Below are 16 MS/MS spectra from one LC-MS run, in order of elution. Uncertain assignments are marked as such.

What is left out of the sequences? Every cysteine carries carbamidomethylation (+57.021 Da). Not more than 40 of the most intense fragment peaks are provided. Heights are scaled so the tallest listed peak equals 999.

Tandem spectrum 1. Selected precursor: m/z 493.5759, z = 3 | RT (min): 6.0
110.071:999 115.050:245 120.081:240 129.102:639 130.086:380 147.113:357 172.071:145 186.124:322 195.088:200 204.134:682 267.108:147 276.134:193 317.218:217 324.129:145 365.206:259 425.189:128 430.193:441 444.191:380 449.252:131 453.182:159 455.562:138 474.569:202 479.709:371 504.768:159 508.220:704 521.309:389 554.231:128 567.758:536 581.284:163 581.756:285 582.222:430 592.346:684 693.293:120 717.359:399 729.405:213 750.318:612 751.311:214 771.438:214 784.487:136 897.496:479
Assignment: GGGSGHEPAHAGFIGK
Certainty: 0.99
Modifications: none
Molecular formula: C64H95N21O20
Error: -0.2 ppm
Order not fixed by the main ion series: S4-H6, P8-A9
Ion assignments: 110.071 = H immonium, 115.050 = b2+, 120.081 = F immonium, 129.102 = y1-H2O+, 130.086 = y1-NH3+, 147.113 = y1+, 172.071 = b3+, 186.124 = y2-H2O+, 195.088 = int. GH, 204.134 = y2+, 267.108 = int. HE, 276.134 = int. AGF, 317.218 = y3+, 324.129 = int. GHE, 365.206 = y7++, 425.189 = a6+, 444.191 = b10++, 449.252 = y9++, 453.182 = b6+, 455.562 = y14+++, 474.569 = y15+++, 479.709 = b11++, 504.768 = y10-H2O++, 508.220 = b12++, 521.309 = y5+, 554.231 = a7+, 581.284 = int. PAHAGF, 581.756 = b13++, 582.222 = b7+, 592.346 = y6+, 729.405 = y7+, 750.318 = b9+, 897.496 = y9+

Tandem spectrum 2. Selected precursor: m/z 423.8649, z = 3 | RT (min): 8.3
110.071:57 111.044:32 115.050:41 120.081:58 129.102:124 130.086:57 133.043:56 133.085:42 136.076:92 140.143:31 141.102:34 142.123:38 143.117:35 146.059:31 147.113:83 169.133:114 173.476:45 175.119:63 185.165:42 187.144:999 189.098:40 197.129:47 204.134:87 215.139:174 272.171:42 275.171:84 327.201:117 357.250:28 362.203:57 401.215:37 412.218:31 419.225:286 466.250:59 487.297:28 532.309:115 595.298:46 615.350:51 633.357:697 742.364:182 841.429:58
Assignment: GGGCPVFEGHPR
Certainty: 0.90
Modifications: only the fixed ones
Molecular formula: C54H80N18O16S
Error: +0.7 ppm
Order not fixed by the main ion series: G3-P5, G9-H10
Ion assignments: 110.071 = H immonium, 115.050 = b2+, 120.081 = F immonium, 133.043 = C(cam) immonium, 175.119 = y1+, 272.171 = y2+, 412.218 = y7-H2O++, 466.250 = y4+, 595.298 = y5+, 742.364 = y6+, 841.429 = y7+

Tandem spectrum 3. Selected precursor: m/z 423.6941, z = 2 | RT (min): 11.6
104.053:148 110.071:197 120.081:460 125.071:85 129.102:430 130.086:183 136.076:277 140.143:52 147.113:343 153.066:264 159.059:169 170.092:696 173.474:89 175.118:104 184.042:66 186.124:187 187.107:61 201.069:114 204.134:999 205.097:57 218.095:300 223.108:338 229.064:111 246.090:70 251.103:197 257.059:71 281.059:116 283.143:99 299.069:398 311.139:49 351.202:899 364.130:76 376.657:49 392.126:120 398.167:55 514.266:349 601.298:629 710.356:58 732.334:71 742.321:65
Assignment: NMSYFGK
Certainty: 0.99
Modifications: none
Molecular formula: C38H55N9O11S
Error: -0.6 ppm
Order not fixed by the main ion series: none
Ion assignments: 104.053 = M immonium, 120.081 = F immonium, 129.102 = y1-H2O+, 130.086 = y1-NH3+, 136.076 = Y immonium, 147.113 = y1+, 186.124 = y2-H2O+, 187.107 = y2-NH3+, 204.134 = y2+, 205.097 = int. FG, 218.095 = a2+, 223.108 = int. SY-CO, 229.064 = b2-NH3+, 246.090 = b2+, 251.103 = int. SY, 283.143 = int. YF-CO, 311.139 = int. YF, 351.202 = y3+, 514.266 = y4+, 601.298 = y5+, 732.334 = y6+

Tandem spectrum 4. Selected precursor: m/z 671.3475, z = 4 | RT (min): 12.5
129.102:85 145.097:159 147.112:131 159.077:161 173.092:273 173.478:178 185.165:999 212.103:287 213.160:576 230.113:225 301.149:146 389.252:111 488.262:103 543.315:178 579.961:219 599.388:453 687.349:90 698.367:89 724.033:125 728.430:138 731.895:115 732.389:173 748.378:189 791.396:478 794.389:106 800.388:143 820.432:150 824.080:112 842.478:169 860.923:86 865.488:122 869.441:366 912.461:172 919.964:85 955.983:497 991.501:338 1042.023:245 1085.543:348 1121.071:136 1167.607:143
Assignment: VLASAASTASK[+114.0429]GEDLSSQHEPLK[+114.0429]K
Certainty: 0.90
Modifications: a diglycine remnant of ubiquitin on K11 and a diglycine remnant of ubiquitin on K23
Molecular formula: C112H188N34O42
Error: -0.4 ppm
Order not fixed by the main ion series: V1-L2, S4-A5, G12-E13, D14-L15, S16-Q18, P21-L22
Ion assignments: 129.102 = y1-H2O+, 145.097 = int. TA-CO, 147.112 = y1+, 159.077 = int. AS, 173.092 = int. TA, 185.165 = a2+, 212.103 = int. ASA-H2O, 213.160 = b2+, 230.113 = int. ASA, 301.149 = int. ASAA, 389.252 = y2+, 599.388 = y4+, 698.367 = y11++, 724.033 = y18+++, 728.430 = y5+, 791.396 = y13++, 800.388 = y21+++, 824.080 = y22+++, 865.488 = y6+, 912.461 = y14++, 955.983 = y15++, 991.501 = y16++, 1042.023 = y17++, 1085.543 = y18++, 1121.071 = y19++, 1167.607 = y9+

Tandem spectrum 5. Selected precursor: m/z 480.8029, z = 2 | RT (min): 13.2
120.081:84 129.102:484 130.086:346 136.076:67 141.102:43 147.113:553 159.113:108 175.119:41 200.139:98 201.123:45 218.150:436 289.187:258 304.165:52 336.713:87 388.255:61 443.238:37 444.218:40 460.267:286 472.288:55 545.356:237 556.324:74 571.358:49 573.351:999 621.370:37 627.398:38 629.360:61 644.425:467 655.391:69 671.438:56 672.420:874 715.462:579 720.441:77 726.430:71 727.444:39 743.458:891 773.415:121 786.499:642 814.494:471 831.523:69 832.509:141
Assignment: RGVFIVAAK
Certainty: 0.99
Modifications: none
Molecular formula: C45H77N13O10
Error: -0.4 ppm
Order not fixed by the main ion series: R1-F4
Ion assignments: 120.081 = F immonium, 129.102 = y1-H2O+, 130.086 = y1-NH3+, 147.113 = y1+, 200.139 = y2-H2O+, 201.123 = y2-NH3+, 218.150 = y2+, 289.187 = y3+, 304.165 = int. GVF, 336.713 = b6++, 388.255 = y4+, 443.238 = b4-NH3+, 460.267 = b4+, 472.288 = p-NH3++, 545.356 = a5+, 556.324 = b5-NH3+, 573.351 = b5+, 644.425 = a6+, 655.391 = b6-NH3+, 672.420 = b6+, 715.462 = a7+, 726.430 = b7-NH3+, 743.458 = b7+, 786.499 = a8+, 814.494 = b8+

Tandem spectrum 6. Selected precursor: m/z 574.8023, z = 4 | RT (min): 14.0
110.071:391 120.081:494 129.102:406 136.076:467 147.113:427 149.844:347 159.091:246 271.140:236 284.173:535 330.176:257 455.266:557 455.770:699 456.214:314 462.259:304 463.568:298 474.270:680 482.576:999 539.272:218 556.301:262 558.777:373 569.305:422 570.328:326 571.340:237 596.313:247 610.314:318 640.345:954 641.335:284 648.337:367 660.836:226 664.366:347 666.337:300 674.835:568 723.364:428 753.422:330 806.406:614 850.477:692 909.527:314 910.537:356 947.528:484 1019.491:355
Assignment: SK[+114.0429]SQLSHLSHEPPLAIGDHK picked at isotope +1
Certainty: 0.99
Modifications: a diglycine remnant of ubiquitin on K2
Molecular formula: C99H159N31O32
Order not fixed by the main ion series: S1-K2, S3-H10, G17-D18
Ion assignments: 110.071 = H immonium, 129.102 = y1-H2O+, 147.113 = y1+, 284.173 = y2+, 330.176 = b2+, 456.214 = y4+, 474.270 = y9++, 482.576 = b12+++, 569.305 = y5+, 610.314 = b10++, 640.345 = y6+, 641.335 = b5-NH3+, 674.835 = b11++, 723.364 = b12++, 753.422 = y7+, 850.477 = y8+, 947.528 = y9+

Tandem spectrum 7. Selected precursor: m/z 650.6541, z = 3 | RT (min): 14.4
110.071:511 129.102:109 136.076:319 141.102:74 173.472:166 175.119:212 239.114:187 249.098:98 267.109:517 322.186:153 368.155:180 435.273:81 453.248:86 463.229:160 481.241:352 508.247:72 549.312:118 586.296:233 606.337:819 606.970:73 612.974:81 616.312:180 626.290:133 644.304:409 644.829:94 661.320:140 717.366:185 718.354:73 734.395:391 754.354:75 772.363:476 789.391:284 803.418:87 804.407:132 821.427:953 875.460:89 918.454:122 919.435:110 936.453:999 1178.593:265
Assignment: HETLYQK[+114.0429]DSQGNLFR
Certainty: 0.99
Modifications: a diglycine remnant of ubiquitin on K7
Molecular formula: C84H128N26O28
Error: +0.7 ppm
Order not fixed by the main ion series: H1-E2
Ion assignments: 110.071 = H immonium, 136.076 = Y immonium, 175.119 = y1+, 239.114 = a2+, 249.098 = b2-H2O+, 267.109 = b2+, 322.186 = y2+, 368.155 = b3+, 435.273 = y3+, 453.248 = a4+, 463.229 = b4-H2O+, 481.241 = b4+, 549.312 = y4+, 606.337 = y5+, 616.312 = a5+, 626.290 = b5-H2O+, 644.304 = b5+, 644.829 = y10-H2O++, 717.366 = y6-NH3+, 734.395 = y6+, 754.354 = b6-H2O+, 772.363 = b6+, 803.418 = y7-H2O+, 804.407 = y7-NH3+, 821.427 = y7+, 919.435 = y8-NH3+, 936.453 = y8+, 1178.593 = y9+

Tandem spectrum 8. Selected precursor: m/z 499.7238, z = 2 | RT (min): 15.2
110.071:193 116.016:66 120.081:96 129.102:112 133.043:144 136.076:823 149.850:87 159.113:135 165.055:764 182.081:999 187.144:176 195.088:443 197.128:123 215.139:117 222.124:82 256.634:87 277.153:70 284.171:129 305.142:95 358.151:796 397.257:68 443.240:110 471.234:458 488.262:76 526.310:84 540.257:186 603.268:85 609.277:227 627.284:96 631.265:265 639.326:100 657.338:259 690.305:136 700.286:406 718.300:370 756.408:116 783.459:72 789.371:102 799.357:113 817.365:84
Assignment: GHYLCSVY
Certainty: 0.99
Modifications: only the fixed ones
Molecular formula: C45H63N11O13S
Error: +0.3 ppm
Order not fixed by the main ion series: G1-H2
Ion assignments: 110.071 = H immonium, 133.043 = C(cam) immonium, 136.076 = Y immonium, 182.081 = y1+, 195.088 = b2+, 277.153 = int. YL, 358.151 = b3+, 443.240 = a4+, 471.234 = b4+, 603.268 = a5+, 631.265 = b5+, 690.305 = a6+, 700.286 = b6-H2O+, 718.300 = b6+, 789.371 = a7+, 799.357 = b7-H2O+, 817.365 = b7+

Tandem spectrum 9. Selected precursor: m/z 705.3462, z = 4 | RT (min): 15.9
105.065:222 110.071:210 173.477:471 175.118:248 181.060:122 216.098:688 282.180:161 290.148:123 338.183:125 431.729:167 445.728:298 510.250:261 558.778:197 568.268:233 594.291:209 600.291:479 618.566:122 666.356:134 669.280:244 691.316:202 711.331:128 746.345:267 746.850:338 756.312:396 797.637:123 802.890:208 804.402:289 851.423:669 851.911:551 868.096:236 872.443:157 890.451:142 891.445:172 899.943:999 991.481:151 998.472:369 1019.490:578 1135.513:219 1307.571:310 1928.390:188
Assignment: SQLSHLSHEPPLAIGDHK[+114.0429]SSYEDR picked at isotope +1
Certainty: 0.99
Modifications: a diglycine remnant of ubiquitin on K18
Molecular formula: C120H185N37O42
Order not fixed by the main ion series: S1-Q2, L3-L6, S7-H8, A13-I14, G15-D16, S20-E22
Ion assignments: 110.071 = H immonium, 175.118 = y1+, 216.098 = b2+, 282.180 = int. PLA, 290.148 = y2+, 338.183 = int. LSH, 445.728 = b8++, 510.250 = b9++, 558.778 = b10++, 568.268 = y8++, 600.291 = y15+++, 666.356 = b6+, 669.280 = y5+, 746.345 = y12++, 746.850 = y12++ 13C, 756.312 = y6+, 802.890 = y13++, 851.423 = y14++, 868.096 = y22+++, 872.443 = b8-H2O+, 890.451 = b8+, 899.943 = y15++, 998.472 = y7+, 1019.490 = b9+, 1135.513 = y8+, 1307.571 = y10+

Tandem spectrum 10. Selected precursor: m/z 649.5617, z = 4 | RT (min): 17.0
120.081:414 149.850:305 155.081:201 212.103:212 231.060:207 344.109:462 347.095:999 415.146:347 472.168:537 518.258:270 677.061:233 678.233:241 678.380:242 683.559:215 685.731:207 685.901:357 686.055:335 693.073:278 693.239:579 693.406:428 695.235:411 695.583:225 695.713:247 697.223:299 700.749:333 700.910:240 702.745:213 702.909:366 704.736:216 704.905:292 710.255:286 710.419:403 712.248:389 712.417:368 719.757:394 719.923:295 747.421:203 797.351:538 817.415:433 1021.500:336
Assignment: ITNK[+114.0429]VFANPEDCAGFGK[+114.0429]GENAK
Certainty: 0.35
Alternative assignments: anything else (confidence 0.65)
Ion assignments: 120.081 = F immonium, 518.258 = y5+, 797.351 = y14++, 817.415 = y7+, 1021.500 = y9+

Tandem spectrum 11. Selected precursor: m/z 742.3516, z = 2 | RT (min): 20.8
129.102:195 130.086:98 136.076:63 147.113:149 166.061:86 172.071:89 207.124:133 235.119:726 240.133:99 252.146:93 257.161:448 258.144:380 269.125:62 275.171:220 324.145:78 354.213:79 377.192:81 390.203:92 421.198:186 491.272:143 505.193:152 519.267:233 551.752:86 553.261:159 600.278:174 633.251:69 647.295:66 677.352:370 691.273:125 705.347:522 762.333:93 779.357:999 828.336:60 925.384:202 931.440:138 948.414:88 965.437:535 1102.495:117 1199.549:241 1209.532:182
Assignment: GGGLPHWPEYDQK
Certainty: 0.99
Modifications: none
Molecular formula: C68H94N18O20
Error: -0.4 ppm
Order not fixed by the main ion series: P8-E9, Y10-D11
Ion assignments: 129.102 = y1-H2O+, 130.086 = y1-NH3+, 136.076 = Y immonium, 147.113 = y1+, 172.071 = b3+, 207.124 = int. PH-CO, 235.119 = int. PH, 257.161 = y2-H2O+, 258.144 = y2-NH3+, 275.171 = y2+, 324.145 = int. HW, 421.198 = int. PHW, 491.272 = a6+, 505.193 = int. PEYD, 519.267 = b6+, 551.752 = y8++, 553.261 = y4+, 600.278 = y9++, 633.251 = int. PEYDQ, 647.295 = int. PHWPE, 677.352 = a7+, 705.347 = b7+, 762.333 = y6-NH3+, 779.357 = y6+, 931.440 = b9+, 948.414 = y7-NH3+, 965.437 = y7+, 1102.495 = y8+, 1199.549 = y9+, 1209.532 = b11+

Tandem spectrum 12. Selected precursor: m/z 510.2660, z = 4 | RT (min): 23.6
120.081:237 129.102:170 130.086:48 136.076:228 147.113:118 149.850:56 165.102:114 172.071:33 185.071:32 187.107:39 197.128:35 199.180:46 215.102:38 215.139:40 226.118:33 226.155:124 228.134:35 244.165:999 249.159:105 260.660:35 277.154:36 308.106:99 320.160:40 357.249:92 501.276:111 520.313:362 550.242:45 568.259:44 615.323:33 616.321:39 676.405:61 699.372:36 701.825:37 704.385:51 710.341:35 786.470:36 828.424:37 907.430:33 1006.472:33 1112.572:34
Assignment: FCK[+114.0429]K[+114.0429]DVELNGVYIPK
Certainty: 0.90
Modifications: a diglycine remnant of ubiquitin on K3 and a diglycine remnant of ubiquitin on K4
Molecular formula: C91H144N24O27S
Error: -0.2 ppm
Order not fixed by the main ion series: F1-C2, K4-V6, L8-N9
Ion assignments: 120.081 = F immonium, 129.102 = y1-H2O+, 130.086 = y1-NH3+, 136.076 = Y immonium, 147.113 = y1+, 172.071 = int. NG, 187.107 = int. DV-CO, 215.102 = int. DV, 226.155 = y2-H2O+, 228.134 = int. LN, 244.165 = y2+, 249.159 = int. YI-CO, 260.660 = y4++, 277.154 = int. YI, 308.106 = b2+, 320.160 = int. GVY, 357.249 = y3+, 520.313 = y4+, 550.242 = b3+, 568.259 = b7++, 615.323 = y11-NH3++, 676.405 = y6+, 701.825 = b10-NH3++, 710.341 = b10++, 1006.472 = b6+

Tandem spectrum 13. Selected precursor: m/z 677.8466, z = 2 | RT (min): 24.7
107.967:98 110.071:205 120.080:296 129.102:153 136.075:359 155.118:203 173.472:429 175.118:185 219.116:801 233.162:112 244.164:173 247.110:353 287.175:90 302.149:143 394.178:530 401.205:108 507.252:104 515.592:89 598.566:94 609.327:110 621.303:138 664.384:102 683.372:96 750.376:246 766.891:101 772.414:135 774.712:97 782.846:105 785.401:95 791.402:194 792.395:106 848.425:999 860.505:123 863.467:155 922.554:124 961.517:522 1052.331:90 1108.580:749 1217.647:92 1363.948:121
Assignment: M[+15.9949]VFIGGINCVTK
Certainty: 0.85
Alternative assignments: anything else (confidence 0.15)
Modifications: oxidation on M1
Molecular formula: C59H99N15O17S2
Error: +0.1 ppm
Order not fixed by the main ion series: M1-V2, I4-G5, I7-N8, C9-K12
Ion assignments: 120.080 = F immonium, 129.102 = y1-H2O+, 219.116 = a2+, 247.110 = b2+, 394.178 = b3+, 507.252 = y4+, 621.303 = b6+, 791.402 = y7+, 848.425 = b8+, 961.517 = y9+, 1108.580 = y10+

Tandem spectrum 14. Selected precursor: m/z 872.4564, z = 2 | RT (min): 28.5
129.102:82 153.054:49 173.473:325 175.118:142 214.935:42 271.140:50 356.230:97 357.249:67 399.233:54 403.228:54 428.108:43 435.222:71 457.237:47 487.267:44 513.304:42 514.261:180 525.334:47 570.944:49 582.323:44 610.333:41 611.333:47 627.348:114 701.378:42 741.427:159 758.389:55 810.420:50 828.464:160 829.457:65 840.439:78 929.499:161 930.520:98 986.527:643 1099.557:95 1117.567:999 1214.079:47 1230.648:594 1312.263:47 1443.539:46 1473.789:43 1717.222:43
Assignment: N[+0.9840]GVK[+114.0429]IMGTSPLQIDR
Certainty: 0.90
Modifications: deamidation on N1 and a diglycine remnant of ubiquitin on K4
Molecular formula: C73H126N22O25S
Error: -0.2 ppm
Order not fixed by the main ion series: N1-K4, P10-Q12, I13-D14
Ion assignments: 175.118 = y1+, 356.230 = int. K[+114.0429]I, 399.233 = int. GVK[+114.0429], 403.228 = y3+, 487.267 = int. K[+114.0429]IM, 514.261 = b4+, 627.348 = b5+, 741.427 = y6+, 758.389 = b6+, 828.464 = y7+, 929.499 = y8+, 986.527 = y9+, 1099.557 = y10-H2O+, 1117.567 = y10+, 1230.648 = y11+

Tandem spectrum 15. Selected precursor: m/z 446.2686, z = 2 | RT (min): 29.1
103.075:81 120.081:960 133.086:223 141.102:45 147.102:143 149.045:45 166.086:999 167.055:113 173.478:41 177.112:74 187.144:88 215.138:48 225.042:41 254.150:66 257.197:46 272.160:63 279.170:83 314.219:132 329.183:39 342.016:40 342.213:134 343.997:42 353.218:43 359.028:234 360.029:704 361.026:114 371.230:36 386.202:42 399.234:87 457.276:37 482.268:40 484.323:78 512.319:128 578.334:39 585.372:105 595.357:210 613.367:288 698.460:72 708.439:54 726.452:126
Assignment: K[+114.0429]VGITLF
Certainty: 0.99
Modifications: a diglycine remnant of ubiquitin on K1
Molecular formula: C42H70N10O11
Error: +0.1 ppm
Order not fixed by the main ion series: K1-V2
Ion assignments: 120.081 = F immonium, 166.086 = y1+, 187.144 = int. IT-CO, 215.138 = int. IT, 254.150 = int. GIT-H2O, 272.160 = int. GIT, 279.170 = y2+, 314.219 = a2+, 342.213 = b2+, 371.230 = int. VGIT, 399.234 = b3+, 484.323 = a4+, 512.319 = b4+, 585.372 = a5+, 595.357 = b5-H2O+, 613.367 = b5+, 698.460 = a6+, 708.439 = b6-H2O+, 726.452 = b6+

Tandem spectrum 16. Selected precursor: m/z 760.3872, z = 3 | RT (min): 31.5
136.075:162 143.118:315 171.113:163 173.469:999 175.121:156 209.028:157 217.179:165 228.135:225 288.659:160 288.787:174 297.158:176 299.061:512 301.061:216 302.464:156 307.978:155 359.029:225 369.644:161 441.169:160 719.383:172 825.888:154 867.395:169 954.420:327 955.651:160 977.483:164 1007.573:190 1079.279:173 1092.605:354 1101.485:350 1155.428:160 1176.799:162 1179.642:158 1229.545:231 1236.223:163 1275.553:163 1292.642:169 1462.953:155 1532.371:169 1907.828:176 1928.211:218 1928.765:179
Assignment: AVGPAAVIQK[+114.0429]QFSGETFEER picked at isotope +1
Certainty: 0.90
Modifications: a diglycine remnant of ubiquitin on K10
Molecular formula: C100H156N28O33
Order not fixed by the main ion series: A1-V2, A5-K10, G14-E19
Ion assignments: 143.118 = a2+, 171.113 = b2+, 175.121 = y1+, 228.135 = b3+, 297.158 = int. GPAA, 867.395 = y7+, 954.420 = y8+, 977.483 = y16++, 1101.485 = y9+, 1229.545 = y10+

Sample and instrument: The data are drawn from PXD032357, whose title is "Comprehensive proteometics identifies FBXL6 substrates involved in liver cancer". The sample originates from Mus musculus. Digestion protease: trypsin. Spectra from Orbitrap Fusion, fragmentation method HCD.